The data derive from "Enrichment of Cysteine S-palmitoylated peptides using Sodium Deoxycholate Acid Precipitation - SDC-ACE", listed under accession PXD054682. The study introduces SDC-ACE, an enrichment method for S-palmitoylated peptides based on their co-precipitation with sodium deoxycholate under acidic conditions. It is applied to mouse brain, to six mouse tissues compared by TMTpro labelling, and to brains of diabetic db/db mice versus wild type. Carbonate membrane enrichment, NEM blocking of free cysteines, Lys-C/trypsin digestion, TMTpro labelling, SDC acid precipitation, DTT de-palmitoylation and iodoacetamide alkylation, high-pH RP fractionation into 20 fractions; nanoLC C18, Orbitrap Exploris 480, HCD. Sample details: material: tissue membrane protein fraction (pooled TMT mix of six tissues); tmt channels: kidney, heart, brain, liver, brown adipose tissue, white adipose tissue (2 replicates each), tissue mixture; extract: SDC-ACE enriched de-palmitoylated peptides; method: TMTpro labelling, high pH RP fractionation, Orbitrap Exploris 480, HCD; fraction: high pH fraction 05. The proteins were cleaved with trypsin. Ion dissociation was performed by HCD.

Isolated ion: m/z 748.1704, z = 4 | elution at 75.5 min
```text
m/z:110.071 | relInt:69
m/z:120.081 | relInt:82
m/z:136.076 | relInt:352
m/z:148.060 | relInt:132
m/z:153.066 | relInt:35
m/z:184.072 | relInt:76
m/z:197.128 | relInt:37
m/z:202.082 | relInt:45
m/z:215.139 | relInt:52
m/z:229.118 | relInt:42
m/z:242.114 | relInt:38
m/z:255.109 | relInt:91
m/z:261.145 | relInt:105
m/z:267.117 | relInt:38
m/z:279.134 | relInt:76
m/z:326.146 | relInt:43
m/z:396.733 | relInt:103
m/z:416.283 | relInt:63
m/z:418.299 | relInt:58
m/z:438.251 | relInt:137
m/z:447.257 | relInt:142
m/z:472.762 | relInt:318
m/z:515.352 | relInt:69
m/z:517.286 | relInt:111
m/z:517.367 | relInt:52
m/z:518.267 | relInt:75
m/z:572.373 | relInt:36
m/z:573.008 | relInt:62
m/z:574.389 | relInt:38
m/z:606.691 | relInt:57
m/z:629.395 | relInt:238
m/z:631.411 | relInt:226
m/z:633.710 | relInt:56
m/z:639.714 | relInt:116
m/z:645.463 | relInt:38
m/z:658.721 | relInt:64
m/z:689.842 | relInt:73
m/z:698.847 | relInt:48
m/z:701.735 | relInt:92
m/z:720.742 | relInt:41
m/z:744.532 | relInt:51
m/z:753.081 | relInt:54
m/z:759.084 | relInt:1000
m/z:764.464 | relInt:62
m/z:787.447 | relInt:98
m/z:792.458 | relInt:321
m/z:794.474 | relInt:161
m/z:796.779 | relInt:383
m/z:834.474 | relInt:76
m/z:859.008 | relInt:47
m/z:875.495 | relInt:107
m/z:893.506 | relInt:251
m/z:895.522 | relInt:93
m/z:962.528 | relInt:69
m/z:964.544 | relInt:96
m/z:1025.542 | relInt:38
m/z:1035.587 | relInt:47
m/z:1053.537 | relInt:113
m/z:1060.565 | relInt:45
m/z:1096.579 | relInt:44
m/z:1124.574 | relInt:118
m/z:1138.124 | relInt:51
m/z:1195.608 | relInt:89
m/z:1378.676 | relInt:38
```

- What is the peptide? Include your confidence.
  1. VK(+304.21)LVHC(+57.02)K(+304.21)AGDTVGEGDLLVELE [confident]

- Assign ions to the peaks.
  immonium H 110.071, y_1 148.060, y_2 261.145, b_2-NH3 515.352, b_10+++ 573.008, b_11+++ 606.691, b_12+++ 639.714, b_3 645.463, b_13+++ 658.721, b_14+++ 701.735, b_15+++ 720.742, b_4 744.532, b_16+++ 759.084, b_8-NH3++ 764.464, b_17+++ 796.779, b_18+++ 834.474, b_10++ 859.008, b_16++ 1138.124

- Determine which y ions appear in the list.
  y1 and y2.